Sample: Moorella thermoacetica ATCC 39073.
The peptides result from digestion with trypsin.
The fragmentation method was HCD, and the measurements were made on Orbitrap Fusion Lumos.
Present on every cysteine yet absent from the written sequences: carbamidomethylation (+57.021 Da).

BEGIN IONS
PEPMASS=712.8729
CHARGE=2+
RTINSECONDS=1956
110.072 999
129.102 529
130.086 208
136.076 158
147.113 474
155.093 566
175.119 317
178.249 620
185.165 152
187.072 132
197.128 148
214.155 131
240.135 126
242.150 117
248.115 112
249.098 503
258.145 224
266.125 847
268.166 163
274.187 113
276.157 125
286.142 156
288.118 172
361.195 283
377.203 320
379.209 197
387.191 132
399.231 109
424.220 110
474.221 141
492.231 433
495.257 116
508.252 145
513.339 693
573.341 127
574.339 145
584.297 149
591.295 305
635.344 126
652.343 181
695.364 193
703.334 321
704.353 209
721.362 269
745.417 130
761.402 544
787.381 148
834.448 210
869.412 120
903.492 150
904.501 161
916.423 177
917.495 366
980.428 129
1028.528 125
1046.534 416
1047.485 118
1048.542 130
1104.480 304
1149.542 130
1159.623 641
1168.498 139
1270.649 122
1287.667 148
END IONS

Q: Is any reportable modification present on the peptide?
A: No, none.

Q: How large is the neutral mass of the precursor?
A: The m/z less the proton mass (1.00728), all multiplied by 2, is 1423.731 Da.

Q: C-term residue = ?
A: K, that is, lysine.

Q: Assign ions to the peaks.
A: 110.072 = H immonium, 129.102 = y1-H2O, 130.086 = y1-NH3, 147.113 = y1, 187.072 = int(EG), 214.155 = int(QI-CO), 242.150 = int(QI), 248.115 = b2-H2O, 249.098 = b2-NH3, 258.145 = y2-H2O, 266.125 = b2, 276.157 = y2, 286.142 = int(EGV), 361.195 = b3-H2O, 377.203 = y3, 379.209 = b3, 474.221 = y4-H2O, 492.231 = y4, 508.252 = b4, 591.295 = y5, 635.344 = y12-H2O++, 704.353 = parent-NH3++, 721.362 = b7, 761.402 = y7, 834.448 = b8, 917.495 = y9, 1028.528 = y10-H2O, 1046.534 = y10, 1048.542 = b10, 1159.623 = y11, 1270.649 = y12-NH3

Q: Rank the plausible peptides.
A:
- HQIEGVGLVDTEK - 99%

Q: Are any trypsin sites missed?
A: Zero missed sites.

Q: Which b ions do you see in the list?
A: b2, b3, b4, b7, b8 and b10.

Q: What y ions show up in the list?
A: y1, y2, y3, y4, y5, y7, y9, y10 and y11.